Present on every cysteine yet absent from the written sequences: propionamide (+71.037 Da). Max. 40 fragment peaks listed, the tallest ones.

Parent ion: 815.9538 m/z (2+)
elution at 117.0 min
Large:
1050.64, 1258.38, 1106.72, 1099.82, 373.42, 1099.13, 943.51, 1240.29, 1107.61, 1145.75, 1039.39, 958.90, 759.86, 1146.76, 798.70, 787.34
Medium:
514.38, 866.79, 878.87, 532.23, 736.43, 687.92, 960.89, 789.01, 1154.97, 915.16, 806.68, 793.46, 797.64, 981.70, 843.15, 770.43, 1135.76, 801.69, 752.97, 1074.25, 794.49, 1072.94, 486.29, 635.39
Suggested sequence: TVAFLPSNLMAITPR, almost certain, 99%
Modified residues: none
Monoisotopic mass: 1629.8912 Da
Error: +1.1 ppm
Share of listed intensity explained: 23%
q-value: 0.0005
Protein match: DNA-processing protein DprA (CPZ25_003480, A0A4P9C4Y2)
Residues: 191-205
Protein's organism: Eubacterium maltosivorans
Order taken from the database: T1-L5, P6-L9, M10-A11, T13-R15
Marked peaks: 373.42: y3+, 486.29: y4+, 514.38: b5-H2O+, 532.23: b5+, 943.51: b9+, 1099.82: y10+, 1145.75: b11+, 1146.76: b11+ isotope

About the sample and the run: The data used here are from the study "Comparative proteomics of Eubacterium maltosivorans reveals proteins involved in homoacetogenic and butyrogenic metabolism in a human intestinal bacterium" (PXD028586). Species sampled: Eubacterium maltosivorans. Sample conditions: material: cells; time: late exponential phase. Proteins were digested with trypsin. The fragmentation method was CID, and the measurements were made on LTQ Orbitrap. MS2 resolution: low (0.5 m/z tolerance).